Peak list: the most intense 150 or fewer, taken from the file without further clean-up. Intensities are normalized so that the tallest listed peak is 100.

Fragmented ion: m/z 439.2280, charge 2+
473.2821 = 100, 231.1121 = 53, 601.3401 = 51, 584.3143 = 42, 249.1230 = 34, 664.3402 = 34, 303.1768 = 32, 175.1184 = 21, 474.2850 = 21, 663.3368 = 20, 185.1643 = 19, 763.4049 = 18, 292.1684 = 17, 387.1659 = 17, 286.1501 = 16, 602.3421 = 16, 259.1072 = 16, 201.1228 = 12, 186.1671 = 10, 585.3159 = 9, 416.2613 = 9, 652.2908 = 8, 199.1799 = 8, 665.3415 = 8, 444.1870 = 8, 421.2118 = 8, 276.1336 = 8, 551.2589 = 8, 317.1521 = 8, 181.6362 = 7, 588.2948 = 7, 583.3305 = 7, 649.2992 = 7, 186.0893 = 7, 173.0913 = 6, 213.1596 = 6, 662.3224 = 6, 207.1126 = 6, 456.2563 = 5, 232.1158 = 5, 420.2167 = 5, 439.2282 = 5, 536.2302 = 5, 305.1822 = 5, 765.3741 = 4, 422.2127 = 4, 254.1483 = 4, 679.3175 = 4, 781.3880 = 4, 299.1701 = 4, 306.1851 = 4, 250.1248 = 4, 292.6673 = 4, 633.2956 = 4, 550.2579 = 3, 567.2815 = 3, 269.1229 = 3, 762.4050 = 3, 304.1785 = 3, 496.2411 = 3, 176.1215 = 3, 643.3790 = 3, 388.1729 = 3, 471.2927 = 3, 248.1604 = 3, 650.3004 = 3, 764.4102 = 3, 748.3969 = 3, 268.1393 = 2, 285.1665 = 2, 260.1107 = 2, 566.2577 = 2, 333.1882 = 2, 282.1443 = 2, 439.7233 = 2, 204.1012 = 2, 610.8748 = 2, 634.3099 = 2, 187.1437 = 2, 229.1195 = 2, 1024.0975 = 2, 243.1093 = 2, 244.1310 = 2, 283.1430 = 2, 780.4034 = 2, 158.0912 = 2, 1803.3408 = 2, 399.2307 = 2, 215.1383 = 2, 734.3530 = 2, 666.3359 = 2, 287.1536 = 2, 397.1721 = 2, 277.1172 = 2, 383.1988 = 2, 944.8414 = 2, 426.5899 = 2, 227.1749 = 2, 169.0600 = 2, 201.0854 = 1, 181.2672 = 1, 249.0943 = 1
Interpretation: EFQGIQR [very high]
Precursor mass error: -4.5 ppm; Share of listed intensity explained: 50%; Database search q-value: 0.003; Source protein: Syntaxin PEP12 (PEP12, P32854); Residues: 125-131; Neutral mass: 876.441 Da; Residues whose order the peaks leave open: E1-F2
Explained peaks:
y1-NH3 158.09
y1 175.12
y1+i 176.12
a2 249.12
a2+i 250.12
b2-H2O 259.11
b2-H2O+i 260.11
int FQ 276.13
b2 277.12
y2-H2O 285.17
y2-NH3 286.15
y2-NH3+i 287.15
int QGI 299.17
y2 303.18
y2+i 304.18
b3-H2O 387.17
b3-H2O+i 388.17
y3-NH3 399.23
y3 416.26
prec²⁺ 439.23
b4-H2O 444.19
y4-NH3 456.26
y4 473.28
y4+i 474.29
y5-NH3 584.31
y5-NH3+i 585.32
y5 601.34
y5+i 602.34

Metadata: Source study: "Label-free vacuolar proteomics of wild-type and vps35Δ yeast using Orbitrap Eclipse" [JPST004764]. Derived from Saccharomyces cerevisiae. Conditions of this sample: strain: BY4741; material: isolated vacuoles; genotype: vps35 deletion; time: stationary phase. Cleavage enzyme: trypsin. Instrument and fragmentation method: Orbitrap Eclipse, HCD.